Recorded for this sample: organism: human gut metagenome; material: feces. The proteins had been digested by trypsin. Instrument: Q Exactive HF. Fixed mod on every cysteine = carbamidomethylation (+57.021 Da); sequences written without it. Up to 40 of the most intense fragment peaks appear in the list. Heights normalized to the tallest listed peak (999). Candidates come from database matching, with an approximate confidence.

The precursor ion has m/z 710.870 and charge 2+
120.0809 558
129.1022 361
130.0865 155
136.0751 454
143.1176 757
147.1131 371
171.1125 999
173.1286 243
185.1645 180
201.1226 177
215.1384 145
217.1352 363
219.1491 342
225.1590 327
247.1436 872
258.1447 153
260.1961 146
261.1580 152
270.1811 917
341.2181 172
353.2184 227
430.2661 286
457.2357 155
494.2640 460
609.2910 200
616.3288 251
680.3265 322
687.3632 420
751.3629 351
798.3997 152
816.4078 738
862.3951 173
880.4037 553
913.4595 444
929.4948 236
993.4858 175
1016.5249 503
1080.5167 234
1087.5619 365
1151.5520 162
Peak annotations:
- y1 +K, 147.1131
- y4 +TM[+15.9949]V, 494.2640
- y5 +D, 609.2910
- y6 +A, 680.3265
- y7 +A, 751.3629
- y8 +E, 880.4037
- y9 +I, 993.4858
- y11 +SA, 1151.5520
- b2 +GL, 171.1125
- b3 +V, 270.1811
- y1-H2O, 129.1022
- y1-NH3, 130.0865
- y4-CH4SO, 430.2661
- y6-CH4SO, 616.3288
- y7-CH4SO, 687.3632
- y8-CH4SO, 816.4078
- y8-H2O, 862.3951
- y9-CH4SO, 929.4948
- y11-CH4SO, 1087.5619
- a2, 143.1176
- int(VSA), 258.1447
Candidate: GLVSAIEAADTM[+15.9949]VK (probable); else GLVASIEAADTM[+15.9949]VK (outside chance)
Calculated monoisotopic mass: 1419.7279 Da; Share of listed intensity explained: 59%; Bond coverage: 9 of 13; Order not fixed by the main ion series: G1-L2, S4-A5, T11-V13